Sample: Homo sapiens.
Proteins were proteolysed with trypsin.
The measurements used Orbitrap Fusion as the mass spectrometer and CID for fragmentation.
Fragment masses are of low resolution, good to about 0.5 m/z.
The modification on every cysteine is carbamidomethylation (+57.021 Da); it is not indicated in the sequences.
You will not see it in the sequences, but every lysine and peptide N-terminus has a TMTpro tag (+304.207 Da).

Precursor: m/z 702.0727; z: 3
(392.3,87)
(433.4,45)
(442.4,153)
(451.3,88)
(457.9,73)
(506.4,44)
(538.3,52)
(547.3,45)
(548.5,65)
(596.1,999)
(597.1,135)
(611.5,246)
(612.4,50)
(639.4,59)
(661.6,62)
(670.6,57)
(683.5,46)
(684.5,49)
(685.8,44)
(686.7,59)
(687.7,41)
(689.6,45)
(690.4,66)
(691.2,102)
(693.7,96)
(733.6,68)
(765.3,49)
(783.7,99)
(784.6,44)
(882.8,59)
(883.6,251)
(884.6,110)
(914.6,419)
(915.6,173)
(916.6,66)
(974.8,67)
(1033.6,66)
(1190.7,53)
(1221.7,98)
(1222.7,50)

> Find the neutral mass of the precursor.
The calculation (m/z − 1.00728) × 3 returns 2103.196 Da.

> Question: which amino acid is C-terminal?
It is lysine (K).

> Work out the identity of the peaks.
y1 +K = 451.3, y2 +S = 538.3, y3 +T = 639.4, y5 +PF = 883.6, y7²⁺ +PL = 547.3, y8 +P = 1190.7, y8²⁺ = 596.1, y9²⁺ +M = 661.6, b3 +HDI = 670.6, b4²⁺ +I = 392.3, b5 +M = 914.6, b5²⁺ = 457.9, b6²⁺ +P = 506.4, b8 +PL = 1221.7, b8²⁺ = 611.5, b10²⁺ +PF = 733.6, b1 or y5²⁺ = 442.4, b4 or b11²⁺ = 783.7, y5 isotope = 884.6, b5 isotope = 915.6, b8 isotope = 1222.7

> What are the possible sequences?
HDIIMPPLPFTSK [99%]

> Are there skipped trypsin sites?
No, none.

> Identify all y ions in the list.
y1, y2, y3, y5, y7, y8 and y9.